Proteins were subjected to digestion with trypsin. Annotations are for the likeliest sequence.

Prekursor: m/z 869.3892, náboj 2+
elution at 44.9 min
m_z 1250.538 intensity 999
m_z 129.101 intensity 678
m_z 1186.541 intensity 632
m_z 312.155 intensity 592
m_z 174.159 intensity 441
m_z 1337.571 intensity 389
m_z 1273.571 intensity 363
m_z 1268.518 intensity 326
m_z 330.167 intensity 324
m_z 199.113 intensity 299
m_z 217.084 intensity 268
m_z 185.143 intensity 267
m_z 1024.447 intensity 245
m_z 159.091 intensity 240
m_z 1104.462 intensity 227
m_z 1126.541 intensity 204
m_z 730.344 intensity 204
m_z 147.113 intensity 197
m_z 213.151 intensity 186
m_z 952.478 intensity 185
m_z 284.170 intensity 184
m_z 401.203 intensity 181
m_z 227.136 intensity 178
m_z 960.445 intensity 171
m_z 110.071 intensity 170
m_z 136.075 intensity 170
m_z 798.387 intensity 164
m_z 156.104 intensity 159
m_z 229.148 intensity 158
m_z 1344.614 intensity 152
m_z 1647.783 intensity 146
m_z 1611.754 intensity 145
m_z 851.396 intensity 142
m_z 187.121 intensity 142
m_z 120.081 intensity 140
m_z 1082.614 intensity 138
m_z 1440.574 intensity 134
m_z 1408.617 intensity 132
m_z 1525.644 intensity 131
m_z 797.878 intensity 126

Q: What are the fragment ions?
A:
y1 +K: 147.113
y6: 730.344
y8 +FM(+15.99): 1024.447
y10 +PE: 1250.538
y11 +S: 1337.571
y12 +A: 1408.617
b2 +DT: 217.084
b3 +L: 330.167
b4 +A: 401.203
y1-H2O: 129.101
y8-CH4SO: 960.445
y10-CH4SO: 1186.541
y11-CH4SO: 1273.571
y12-CH4SO: 1344.614
b3-H2O: 312.155
F immonium: 120.081
Y immonium: 136.075

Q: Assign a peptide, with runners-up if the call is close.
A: DTLASPEFM(+15.99)YSDFAK
Match probability: 99%

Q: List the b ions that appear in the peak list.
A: b2, b3 and b4.